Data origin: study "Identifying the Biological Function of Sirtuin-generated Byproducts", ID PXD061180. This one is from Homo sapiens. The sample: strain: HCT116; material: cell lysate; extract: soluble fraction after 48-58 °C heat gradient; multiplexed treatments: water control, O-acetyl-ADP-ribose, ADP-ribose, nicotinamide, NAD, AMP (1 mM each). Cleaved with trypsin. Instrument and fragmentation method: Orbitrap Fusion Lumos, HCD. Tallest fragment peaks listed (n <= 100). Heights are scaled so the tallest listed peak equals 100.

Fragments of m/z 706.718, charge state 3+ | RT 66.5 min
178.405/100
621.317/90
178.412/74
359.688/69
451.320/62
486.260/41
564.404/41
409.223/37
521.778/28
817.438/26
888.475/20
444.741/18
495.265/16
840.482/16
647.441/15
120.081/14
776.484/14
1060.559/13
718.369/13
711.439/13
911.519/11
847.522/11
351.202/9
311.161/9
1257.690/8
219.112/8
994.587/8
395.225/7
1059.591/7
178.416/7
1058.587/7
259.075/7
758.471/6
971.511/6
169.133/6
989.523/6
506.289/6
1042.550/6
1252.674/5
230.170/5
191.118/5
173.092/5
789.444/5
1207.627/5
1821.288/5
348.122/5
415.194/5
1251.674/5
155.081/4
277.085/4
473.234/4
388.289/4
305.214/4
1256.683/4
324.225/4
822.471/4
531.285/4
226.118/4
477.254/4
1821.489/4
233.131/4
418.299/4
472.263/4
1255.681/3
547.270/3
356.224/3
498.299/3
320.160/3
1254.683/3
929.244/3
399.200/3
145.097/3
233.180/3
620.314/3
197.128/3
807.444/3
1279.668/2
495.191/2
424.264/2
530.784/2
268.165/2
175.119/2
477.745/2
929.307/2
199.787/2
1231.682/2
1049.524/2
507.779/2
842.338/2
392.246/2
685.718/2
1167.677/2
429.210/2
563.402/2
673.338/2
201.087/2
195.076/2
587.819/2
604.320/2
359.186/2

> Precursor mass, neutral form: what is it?
Multiplying (m/z − 1.00728) by 3 gives a neutral mass of 2117.132 Da.

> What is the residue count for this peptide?
The peptide is 14 residues long.

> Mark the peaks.
ion	m/z
immonium F	120.081
PVA internal	268.165
whole tag	305.214
TAF internal	320.160
y3-CH4SO 2+	324.225
AEM(+15.99) internal	348.122
y3 2+	356.224
b1	392.246
y1	451.320
FAEM(+15.99) internal	495.191
b2	506.289
y2	564.404
b3	621.317
y3-CH4SO	647.441
y3	711.439
b4	718.369
y4-CH4SO	776.484
a5	789.444
b5	817.438
y4-H2O	822.471
y4	840.482
y5-CH4SO	847.522
b6	888.475
y5	911.519
b7-H2O	971.511
b7	989.523
y6-CH4SO	994.587
b8-H2O	1042.550
y6	1058.587
y6 M+1	1059.591
b8	1060.559
b9	1207.627

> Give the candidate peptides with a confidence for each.
#1 (+304.21)-SNDPVATAFAEM(+15.99)LK(+304.21) (99%)

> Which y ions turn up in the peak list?
y1, y2, y3, y4, y5 and y6.